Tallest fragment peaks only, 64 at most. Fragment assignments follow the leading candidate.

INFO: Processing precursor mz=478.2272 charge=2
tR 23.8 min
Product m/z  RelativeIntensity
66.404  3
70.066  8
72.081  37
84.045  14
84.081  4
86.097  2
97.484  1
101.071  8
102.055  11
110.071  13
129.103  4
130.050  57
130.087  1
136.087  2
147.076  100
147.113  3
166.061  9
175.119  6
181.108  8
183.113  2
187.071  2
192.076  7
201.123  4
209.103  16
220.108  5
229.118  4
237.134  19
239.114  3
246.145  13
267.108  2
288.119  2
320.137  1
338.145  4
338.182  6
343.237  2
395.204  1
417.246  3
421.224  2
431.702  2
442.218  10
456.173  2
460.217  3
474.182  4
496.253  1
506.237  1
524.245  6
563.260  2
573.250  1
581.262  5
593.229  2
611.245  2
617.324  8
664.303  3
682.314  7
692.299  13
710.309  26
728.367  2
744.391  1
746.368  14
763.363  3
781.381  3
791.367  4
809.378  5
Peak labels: y1 +Q = 147.076 | y2 +V = 246.145 | b2 +VH = 237.134 | b3 +T = 338.182 | b4 +G = 395.204 | b5 +E = 524.245 | b6 +G = 581.262 | b7 +E = 710.309 | b8 +V = 809.378 | y1-NH3 = 130.050 | y2-NH3 = 229.118 | b5-H2O = 506.237 | b6-H2O = 563.260 | b7-H2O = 692.299 | b8-H2O = 791.367 | a5 = 496.253 | a7 = 682.314 | a8 = 781.381 | internal-GE = 187.071 | internal-HT = 239.114 | internal-TGE = 288.119 | Imm-V = 72.081 | Imm-E-H2O = 84.045 | Imm-Q = 101.071 | Imm-E = 102.055 | Imm-H = 110.071
Hits:
1. VHTGEGEVQ	firm, 99%
Modifications: none
Molecular formula: C39H62N12O16
Precursor mass error: -0.9 ppm
Explained intensity: 70%
Bond coverage: 7 of 8
Source protein: Zinc finger and SCAN domain-containing protein 21 (Zscan21, Q07231)
Protein positions: 547-555
Measured neutral mass: 954.440 Da

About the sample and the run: Organism(s): Mus musculus. Experimental condition: strain: Pkd1 flox/flox; Pax8rtTA; TetOCre; material: primary kidney cell culture; extract: anti-Anks3 immunoprecipitate, 75 kDa gel band. The proteins had been digested by trypsin. Mass spectrometer used: Q Exactive Plus.